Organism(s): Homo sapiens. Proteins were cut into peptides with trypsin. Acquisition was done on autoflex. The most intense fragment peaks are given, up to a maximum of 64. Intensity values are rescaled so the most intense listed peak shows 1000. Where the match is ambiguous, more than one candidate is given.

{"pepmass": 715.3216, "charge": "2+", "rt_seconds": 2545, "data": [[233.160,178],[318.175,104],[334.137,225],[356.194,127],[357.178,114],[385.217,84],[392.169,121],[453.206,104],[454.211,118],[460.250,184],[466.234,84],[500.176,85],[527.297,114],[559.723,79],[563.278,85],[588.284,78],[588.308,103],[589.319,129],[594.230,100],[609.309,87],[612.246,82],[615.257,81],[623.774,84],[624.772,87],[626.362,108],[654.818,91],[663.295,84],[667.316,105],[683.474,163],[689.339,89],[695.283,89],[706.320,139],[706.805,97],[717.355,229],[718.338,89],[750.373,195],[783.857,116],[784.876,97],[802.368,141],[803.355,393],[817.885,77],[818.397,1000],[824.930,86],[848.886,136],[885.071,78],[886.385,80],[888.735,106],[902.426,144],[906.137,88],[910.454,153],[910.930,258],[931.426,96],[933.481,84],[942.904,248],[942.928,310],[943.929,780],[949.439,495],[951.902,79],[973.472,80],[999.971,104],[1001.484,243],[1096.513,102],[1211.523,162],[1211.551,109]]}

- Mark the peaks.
  y4 at 460.250; y5 +Q at 588.308; y6 +E at 717.355; y7 +T at 818.397; y8 +M at 949.439; y9 +F at 1096.513; y10 +D at 1211.523; b3 +FAD at 334.137; b5 +FM at 612.246; y3-NH3 at 356.194; y8-H2O at 931.426; b5-H2O at 594.230; b6-H2O at 695.283; p-H2O^2 at 706.320; p-NH3^2 at 706.805

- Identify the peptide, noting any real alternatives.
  {"FADFMTEQSPTR": 0.99}

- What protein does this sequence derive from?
  Beta-glucuronidase (GUSB, P08236), residues 589 to 600.

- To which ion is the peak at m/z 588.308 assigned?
  For m/z 588.308, the assignment is y5: the last 5 residues (QSPTR), charge 1+.

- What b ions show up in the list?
  b3 and b5.